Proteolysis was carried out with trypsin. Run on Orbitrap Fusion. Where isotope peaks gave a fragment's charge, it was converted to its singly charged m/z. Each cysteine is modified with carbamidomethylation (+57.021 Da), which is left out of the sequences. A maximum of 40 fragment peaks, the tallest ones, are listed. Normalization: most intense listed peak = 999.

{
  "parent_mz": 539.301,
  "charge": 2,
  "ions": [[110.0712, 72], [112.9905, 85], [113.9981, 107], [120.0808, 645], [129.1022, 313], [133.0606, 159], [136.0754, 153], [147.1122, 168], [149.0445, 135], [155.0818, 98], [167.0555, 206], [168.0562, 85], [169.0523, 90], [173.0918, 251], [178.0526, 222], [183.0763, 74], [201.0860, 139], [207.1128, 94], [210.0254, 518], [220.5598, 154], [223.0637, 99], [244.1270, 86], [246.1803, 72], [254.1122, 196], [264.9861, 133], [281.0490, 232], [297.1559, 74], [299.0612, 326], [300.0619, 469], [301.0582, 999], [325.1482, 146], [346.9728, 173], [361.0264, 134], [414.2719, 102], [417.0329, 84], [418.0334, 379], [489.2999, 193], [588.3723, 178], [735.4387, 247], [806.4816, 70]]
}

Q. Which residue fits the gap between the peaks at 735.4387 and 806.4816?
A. Spacing 71.0429 -> alanine (A), residue mass 71.0371.

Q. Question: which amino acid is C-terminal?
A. The residue is lysine (K).

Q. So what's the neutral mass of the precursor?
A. From (m/z − 1.00728) × 2 we get 1076.587 Da.

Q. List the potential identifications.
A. EAAAFVSGVVK
Assignment confidence: 0.99
Alternatives: none in contention

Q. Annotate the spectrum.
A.
120.0808  immonium F
129.1022  y1-H2O
173.0918  a2
735.4387  y7
254.1122  b3-H2O
489.2999  y5
588.3723  y6
147.1122  y1
325.1482  b4-H2O
201.0860  b2
244.1270  a3
183.0763  b2-H2O
246.1803  y2
806.4816  y8

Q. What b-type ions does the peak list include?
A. b2.

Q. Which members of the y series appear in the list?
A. y1, y2, y5, y6, y7 and y8.